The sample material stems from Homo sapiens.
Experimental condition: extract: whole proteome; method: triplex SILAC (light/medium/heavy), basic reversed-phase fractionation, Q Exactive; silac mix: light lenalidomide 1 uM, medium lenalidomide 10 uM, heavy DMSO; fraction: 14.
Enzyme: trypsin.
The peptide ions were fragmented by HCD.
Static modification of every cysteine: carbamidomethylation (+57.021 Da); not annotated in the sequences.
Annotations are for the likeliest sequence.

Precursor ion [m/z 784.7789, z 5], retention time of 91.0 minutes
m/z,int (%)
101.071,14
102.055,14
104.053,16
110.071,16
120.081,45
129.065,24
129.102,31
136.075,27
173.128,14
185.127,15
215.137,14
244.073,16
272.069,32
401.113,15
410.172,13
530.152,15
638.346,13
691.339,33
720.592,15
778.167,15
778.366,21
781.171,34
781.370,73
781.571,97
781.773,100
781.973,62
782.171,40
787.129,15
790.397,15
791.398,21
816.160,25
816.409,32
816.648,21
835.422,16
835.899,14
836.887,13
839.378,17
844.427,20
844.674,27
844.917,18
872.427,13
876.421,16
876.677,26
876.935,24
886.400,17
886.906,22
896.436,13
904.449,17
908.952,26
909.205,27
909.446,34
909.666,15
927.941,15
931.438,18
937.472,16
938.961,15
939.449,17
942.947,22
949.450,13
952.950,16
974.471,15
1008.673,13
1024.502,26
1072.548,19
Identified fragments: {"y6": 691.339, "y7 +V": 790.397, "y8 +F": 937.472, "y9 +S": 1024.502, "y14++": 839.378, "y16++ +KA": 938.961, "y24+++": 931.438, "b20+++": 791.398, "b2-NH3": 272.069, "b3-NH3": 401.113, "b4-NH3": 530.152, "a1": 101.071, "precursor-H2O^5": 781.171, "precursor-NH3^5": 781.370, "immonium E": 102.055, "immonium M": 104.053, "immonium H": 110.071, "immonium F": 120.081, "precursor-NH3^5 isotope": 781.571, "precursor-NH3^5 2nd isotope": 781.773, "precursor-NH3^5 3rd isotope": 781.973}
Shortlist:
1) QCEELVQIKGEIEENLMKAEQMHQSFVAETSQR - probable
Calculated monoisotopic mass: 3918.8550 Da
Precursor error: +0.8 ppm
Intensity explained: 45%
Cleavages seen: 8 of 32
Species: Homo sapiens